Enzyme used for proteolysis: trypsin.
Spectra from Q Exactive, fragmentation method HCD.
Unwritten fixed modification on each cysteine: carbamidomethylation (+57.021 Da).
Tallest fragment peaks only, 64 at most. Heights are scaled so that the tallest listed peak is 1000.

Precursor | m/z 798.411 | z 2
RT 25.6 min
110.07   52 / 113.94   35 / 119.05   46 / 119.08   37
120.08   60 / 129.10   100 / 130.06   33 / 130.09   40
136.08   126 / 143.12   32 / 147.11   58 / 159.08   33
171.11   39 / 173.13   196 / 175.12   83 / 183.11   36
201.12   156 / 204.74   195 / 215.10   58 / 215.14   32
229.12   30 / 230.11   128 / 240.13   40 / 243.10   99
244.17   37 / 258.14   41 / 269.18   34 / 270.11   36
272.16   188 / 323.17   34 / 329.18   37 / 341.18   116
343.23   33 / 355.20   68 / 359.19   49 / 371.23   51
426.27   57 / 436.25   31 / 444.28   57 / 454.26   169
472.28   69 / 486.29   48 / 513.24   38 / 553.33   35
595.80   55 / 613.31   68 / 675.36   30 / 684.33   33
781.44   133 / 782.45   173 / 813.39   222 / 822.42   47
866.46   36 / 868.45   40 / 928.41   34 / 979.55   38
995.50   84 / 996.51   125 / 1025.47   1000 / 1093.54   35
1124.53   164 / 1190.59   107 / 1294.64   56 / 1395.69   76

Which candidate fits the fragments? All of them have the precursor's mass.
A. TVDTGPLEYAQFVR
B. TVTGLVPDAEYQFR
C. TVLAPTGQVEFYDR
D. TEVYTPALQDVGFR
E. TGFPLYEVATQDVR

The answer is TVTGLVPDAEYQFR, option B. Compare the matched b and y ions: 4 for A, 12 for B, 3 for C, 1 for D and 2 for E.

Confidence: 90%
Interpreted peaks: 175.12 = y_1 +R, 613.31 = y_4 +YQF, 813.39 = y_6 +AE, 928.41 = y_7 +D, 1025.47 = y_8 +P, 513.24 = y_8(2+), 1124.53 = y_9 +V, 1294.64 = y_11 +GL, 1395.69 = y_12 +T, 201.12 = b_2 +TV, 359.19 = b_4 +TG, 472.28 = b_5 +L, 183.11 = b_2-H2O, 341.18 = b_4-H2O, 454.26 = b_5-H2O, 553.33 = b_6-H2O, 173.13 = a_2, 444.28 = a_5, 143.12 = internal GL-CO, 159.08 = internal TG, 171.11 = internal GL, 240.13 = internal VTG-H2O, 258.14 = internal VTG, 272.16 = internal TGL, 371.23 = internal VTGL, 120.08 = F immonium, 136.08 = Y immonium